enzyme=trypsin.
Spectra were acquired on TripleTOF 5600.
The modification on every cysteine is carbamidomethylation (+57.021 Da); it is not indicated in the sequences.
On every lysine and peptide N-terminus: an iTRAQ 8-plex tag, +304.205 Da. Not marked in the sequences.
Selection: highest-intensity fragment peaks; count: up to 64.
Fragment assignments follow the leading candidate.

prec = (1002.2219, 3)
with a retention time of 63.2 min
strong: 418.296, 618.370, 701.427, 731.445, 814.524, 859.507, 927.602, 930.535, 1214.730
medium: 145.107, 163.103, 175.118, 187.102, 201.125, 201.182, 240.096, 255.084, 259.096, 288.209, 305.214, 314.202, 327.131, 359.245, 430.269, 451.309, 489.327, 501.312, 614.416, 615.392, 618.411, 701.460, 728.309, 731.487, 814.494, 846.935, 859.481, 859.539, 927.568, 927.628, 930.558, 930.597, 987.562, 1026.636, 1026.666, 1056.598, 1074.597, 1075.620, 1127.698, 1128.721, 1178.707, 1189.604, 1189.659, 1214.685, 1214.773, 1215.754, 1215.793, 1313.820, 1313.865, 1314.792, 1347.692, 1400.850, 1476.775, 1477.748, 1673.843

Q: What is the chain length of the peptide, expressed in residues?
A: Residues: 27.

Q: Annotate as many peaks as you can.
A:
175.118	y1 +R
359.245	y3 +AL
430.269	y4 +A
501.312	y5 +A
701.427	y7 +SL
814.524	y8 +L
927.602	y9 +L
1026.666	y10 +V
1127.698	y11 +T
1214.730	y12 +S
1313.820	y13 +V
1400.850	y14 +S
418.296	b1 +L
489.327	b2 +A
618.370	b3 +E
859.507	b5 +IQ
930.558	b6 +A
987.562	b7 +G
1074.597	b8 +S
1189.659	b9 +D
1347.692	b11 +GT
1476.775	b12 +E
1056.598	b8-H2O
1673.843	b14-H2O
305.214	cleaved tag

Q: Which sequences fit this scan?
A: LAEIQAGSDGTEQSVSTVLLSLAAALR
Certainty: 99%